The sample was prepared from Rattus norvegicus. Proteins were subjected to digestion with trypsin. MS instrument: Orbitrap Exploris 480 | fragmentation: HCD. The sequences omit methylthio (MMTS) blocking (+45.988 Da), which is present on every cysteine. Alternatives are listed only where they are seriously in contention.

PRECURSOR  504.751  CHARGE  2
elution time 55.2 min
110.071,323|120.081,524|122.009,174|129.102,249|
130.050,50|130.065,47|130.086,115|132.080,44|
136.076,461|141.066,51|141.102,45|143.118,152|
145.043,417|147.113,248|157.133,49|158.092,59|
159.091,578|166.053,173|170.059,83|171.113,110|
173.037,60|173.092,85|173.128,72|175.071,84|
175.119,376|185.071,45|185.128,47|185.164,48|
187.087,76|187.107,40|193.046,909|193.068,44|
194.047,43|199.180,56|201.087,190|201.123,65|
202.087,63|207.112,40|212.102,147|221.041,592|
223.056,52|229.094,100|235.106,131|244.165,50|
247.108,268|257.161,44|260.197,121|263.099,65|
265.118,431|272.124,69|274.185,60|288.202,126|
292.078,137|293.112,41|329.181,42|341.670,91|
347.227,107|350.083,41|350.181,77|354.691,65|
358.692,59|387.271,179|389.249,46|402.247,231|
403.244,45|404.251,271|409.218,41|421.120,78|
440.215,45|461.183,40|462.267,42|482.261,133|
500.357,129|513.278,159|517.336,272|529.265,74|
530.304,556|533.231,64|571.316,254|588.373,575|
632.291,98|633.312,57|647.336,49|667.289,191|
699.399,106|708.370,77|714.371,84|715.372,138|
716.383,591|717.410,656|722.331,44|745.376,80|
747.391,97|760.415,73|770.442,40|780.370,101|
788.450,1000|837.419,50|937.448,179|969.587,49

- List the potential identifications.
  ACAEALGSLK, probability 0.99

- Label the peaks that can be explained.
  y1-H2O+ = 129.102; y1-NH3+ = 130.086; y1+ = 147.113; a2+ = 193.046; b2+ = 221.041; y2+ = 260.197; int AEA = 272.124; b3+ = 292.078; int ALGS = 329.181; y3+ = 347.227; int CAE = 350.083; y4+ = 404.251; b4+ = 421.120; y5+ = 517.336; y6+ = 588.373; y7-H2O+ = 699.399; y7+ = 717.410; y8-H2O+ = 770.442; y8+ = 788.450; y9+ = 937.448

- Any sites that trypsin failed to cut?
  It has none.

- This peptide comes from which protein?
  Mammary tumor virus receptor 2, isoform CRA_a (Znrd2, A6HZ96), residues 186 to 195.